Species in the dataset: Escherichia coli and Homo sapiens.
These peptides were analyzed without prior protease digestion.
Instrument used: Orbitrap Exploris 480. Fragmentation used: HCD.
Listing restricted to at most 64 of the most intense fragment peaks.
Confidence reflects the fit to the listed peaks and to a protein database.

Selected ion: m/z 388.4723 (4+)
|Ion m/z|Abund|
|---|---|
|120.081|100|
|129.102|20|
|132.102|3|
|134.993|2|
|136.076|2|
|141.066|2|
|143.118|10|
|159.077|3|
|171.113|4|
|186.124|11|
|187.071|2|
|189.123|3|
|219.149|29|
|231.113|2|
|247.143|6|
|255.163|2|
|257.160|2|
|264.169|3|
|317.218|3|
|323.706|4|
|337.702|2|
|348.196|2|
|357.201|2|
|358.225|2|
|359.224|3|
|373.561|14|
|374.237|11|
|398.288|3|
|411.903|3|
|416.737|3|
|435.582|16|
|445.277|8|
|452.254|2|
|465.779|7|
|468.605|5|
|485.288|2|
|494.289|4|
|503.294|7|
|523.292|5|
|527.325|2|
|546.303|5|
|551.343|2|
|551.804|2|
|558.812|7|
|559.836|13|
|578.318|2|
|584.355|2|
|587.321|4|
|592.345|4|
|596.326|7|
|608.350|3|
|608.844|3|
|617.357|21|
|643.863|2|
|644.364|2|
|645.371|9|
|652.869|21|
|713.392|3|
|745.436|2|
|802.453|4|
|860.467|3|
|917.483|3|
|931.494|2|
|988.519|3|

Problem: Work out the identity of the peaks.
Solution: y1+ +L (132.102), y2+ +G (189.123), y3+ +K (317.218), y4+ +G (374.237), y5+ +A (445.277), y6+ +F (592.345), y9++ +RKE (503.294), y10++ +L (559.836), y10+++ (373.561), y11++ +D (617.357), y11+++ (411.903), y12++ +A (652.869), y12+++ (435.582), y13+++ +V (468.605), b2+ +FV (247.143), y2-H2O+ (171.113), y9-H2O++ (494.289), y11-H2O++ (608.350), y11-NH3++ (608.844), y12-H2O++ (643.863), a2+ (219.149), int. AD-CO (159.077), int. GK (186.124), int. AD (187.071), int. AGK (257.160), int. LRK (398.288), F immonium (120.081), y12-H2O++ isotope (644.364)

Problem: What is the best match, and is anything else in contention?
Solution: FVADLRKEFAGKGL
Estimated probability: 0.99
Other candidates: none

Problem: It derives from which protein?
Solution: Phosphomannomutase 2 (PMM2, O15305, Homo sapiens), residues 157 to 170.